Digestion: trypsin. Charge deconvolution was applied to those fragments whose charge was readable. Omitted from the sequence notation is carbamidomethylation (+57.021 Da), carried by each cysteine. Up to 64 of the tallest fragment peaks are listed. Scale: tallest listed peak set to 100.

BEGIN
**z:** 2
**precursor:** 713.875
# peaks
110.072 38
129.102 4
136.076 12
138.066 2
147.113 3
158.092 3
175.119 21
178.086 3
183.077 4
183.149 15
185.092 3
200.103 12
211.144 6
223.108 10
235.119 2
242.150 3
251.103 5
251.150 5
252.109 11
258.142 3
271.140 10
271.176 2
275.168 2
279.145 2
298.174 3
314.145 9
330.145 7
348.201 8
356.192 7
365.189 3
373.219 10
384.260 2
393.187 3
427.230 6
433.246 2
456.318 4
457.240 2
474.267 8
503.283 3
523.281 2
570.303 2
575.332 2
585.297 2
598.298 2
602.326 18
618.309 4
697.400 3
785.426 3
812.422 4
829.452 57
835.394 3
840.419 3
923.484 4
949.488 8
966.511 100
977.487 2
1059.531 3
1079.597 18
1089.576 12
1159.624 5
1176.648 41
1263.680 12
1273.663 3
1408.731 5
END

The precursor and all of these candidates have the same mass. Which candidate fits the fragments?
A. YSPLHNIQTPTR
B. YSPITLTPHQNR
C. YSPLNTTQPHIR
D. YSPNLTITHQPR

The answer is A.

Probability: 99%
Peak labels: 966.511 (y8) | 829.452 (y7) | 1176.648 (y10) | 110.072 (H immonium) | 175.119 (y1) | 602.326 (y5) | 1079.597 (y9) | 183.149 (int PL-CO) | 136.076 (Y immonium) | 1263.680 (y11) | 252.109 (int HN) | 223.108 (a2) | 373.219 (y3) | 474.267 (y4) | 348.201 (int PLH) | 949.488 (y8-NH3) | 356.192 (y3-NH3) | 330.145 (b3-H2O) | 211.144 (int PL) | 1159.624 (y10-NH3) | 251.103 (b2) | 251.150 (int LH) | 618.309 (b11-NH3++) | 812.422 (y7-NH3) | 697.400 (y6-H2O) | 298.174 (int SPL) | 242.150 (int IQ) | 185.092 (int SP) | 158.092 (y1-NH3) | 598.298 (b5) | 570.303 (a5) | 457.240 (y4-NH3) | 575.332 (int PLHNI) | 585.297 (y5-NH3)